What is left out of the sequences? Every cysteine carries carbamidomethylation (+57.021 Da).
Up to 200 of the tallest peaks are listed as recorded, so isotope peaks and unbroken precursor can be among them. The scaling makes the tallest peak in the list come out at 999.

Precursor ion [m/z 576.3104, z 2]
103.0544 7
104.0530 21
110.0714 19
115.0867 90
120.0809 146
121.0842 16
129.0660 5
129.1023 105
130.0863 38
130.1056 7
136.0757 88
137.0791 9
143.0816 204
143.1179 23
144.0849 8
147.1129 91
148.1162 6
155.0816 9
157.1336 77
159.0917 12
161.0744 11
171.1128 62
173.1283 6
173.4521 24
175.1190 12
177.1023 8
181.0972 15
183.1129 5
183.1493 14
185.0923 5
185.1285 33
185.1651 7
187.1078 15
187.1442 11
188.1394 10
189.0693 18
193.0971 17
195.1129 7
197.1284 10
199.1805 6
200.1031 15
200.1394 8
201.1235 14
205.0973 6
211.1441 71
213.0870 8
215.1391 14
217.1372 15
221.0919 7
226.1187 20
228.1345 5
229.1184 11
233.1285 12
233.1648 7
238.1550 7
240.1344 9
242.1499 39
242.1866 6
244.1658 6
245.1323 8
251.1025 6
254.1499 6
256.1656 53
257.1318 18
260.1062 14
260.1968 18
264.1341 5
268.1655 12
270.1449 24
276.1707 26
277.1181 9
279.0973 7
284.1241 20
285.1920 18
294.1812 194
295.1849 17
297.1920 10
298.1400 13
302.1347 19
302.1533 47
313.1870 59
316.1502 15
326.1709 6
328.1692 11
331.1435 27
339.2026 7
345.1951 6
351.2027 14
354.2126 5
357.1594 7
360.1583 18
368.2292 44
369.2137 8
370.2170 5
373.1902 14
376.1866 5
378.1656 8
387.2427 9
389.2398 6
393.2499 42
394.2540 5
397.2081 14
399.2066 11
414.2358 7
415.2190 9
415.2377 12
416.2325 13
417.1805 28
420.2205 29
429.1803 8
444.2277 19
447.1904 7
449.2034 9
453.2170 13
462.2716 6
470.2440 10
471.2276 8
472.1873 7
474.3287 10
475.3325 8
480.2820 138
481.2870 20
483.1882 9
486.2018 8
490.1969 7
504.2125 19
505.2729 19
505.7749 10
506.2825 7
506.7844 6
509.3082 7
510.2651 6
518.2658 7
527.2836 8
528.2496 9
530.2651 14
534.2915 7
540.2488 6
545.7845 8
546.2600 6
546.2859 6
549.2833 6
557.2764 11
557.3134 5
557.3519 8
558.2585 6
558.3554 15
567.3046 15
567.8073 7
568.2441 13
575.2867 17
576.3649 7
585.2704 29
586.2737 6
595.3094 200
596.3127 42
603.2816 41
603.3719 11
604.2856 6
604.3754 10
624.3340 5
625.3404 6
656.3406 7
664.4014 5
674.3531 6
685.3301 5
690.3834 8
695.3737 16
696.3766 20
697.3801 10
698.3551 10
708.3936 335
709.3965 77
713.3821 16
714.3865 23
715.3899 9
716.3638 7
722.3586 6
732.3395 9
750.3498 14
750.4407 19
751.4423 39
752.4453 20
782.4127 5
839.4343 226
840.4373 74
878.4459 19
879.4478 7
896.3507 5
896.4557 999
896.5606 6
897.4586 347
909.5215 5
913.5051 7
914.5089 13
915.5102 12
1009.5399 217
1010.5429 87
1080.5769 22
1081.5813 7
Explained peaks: 896.4557 y8, 897.4586 y8+i, 708.3936 y6, 839.4343 y7, 1009.5399 y9, 143.0816 b2, 595.3094 y5, 294.1812 y2, 120.0809 Imm-F, 480.2820 y4, 129.1023 y1-H2O, 147.1129 y1, 115.0867 a2, 1010.5429 y9+i, 157.1336 internal AL-CO, 709.3965 y6+i, 840.4373 y7+i, 171.1128 internal LG, 313.1870 b4, 256.1656 b3, 302.1533 internal LGM, 393.2499 y3, 596.3127 y5+i, 242.1499 internal ALG, 130.0863 y1-NH3, 185.1285 internal AL, 420.2205 y7²⁺, 417.1805 internal GMLD, 276.1707 y2-H2O, 143.1179 internal LG-CO, 1080.5769 y10, 104.0530 Imm-M, 481.2870 y4+i, 284.1241 internal DSV-H2O, 302.1347 internal DSV, 878.4459 y8-H2O, 505.2729 y9²⁺, 444.2277 b5, 285.1920 a4, 189.0693 internal GM, 360.1583 internal MLD, 295.1849 y2+i, 121.0842 Imm-F+i, 316.1502 internal LDS, 217.1372 internal ML-CO, 567.3046 p-H2O²⁺, 187.1078 internal SV, 201.1235 internal LD-CO, 373.1902 internal ALGM, 416.2325 a5, 298.1400 internal LDS-H2O, 415.2377 internal LGML, 161.0744 internal GM-CO, 229.1184 internal LD, 505.7749 y9²⁺+i, 449.2034 internal DSVF, 415.2190 internal LDSV, 245.1323 internal ML, 690.3834 y6-H2O, 144.0849 b2+i, 447.1904 internal MLDS, 567.8073 p-H2O²⁺+i, 130.1056 y1-H2O+i, 1081.5813 y10+i, 879.4478 y8-H2O+i, 238.1550 b3-H2O, 148.1162 y1+i, 462.2716 y4-H2O, 394.2540 y3+i, 557.3134 b6
Proposed sequence: AALGMLDSVFK
Probability: 99%
Runners-up: none found
PTMs: none
Chemical formula: C52H86N12O15S
Calculated mass: 1150.6056 Da
Explained intensity: 75%
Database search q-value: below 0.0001
Measured neutral mass: 1150.606 Da
Residues whose order the peaks leave open: none

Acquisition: The study's record names Sulfurospirillum multivorans and Sulfurospirillum cavolei NBRC 109482. The sample: material: cells; extract: crude extract, short SDS gel cleanup. The protein sample was treated with trypsin for digestion. How were the spectra acquired? On Orbitrap Fusion, using HCD.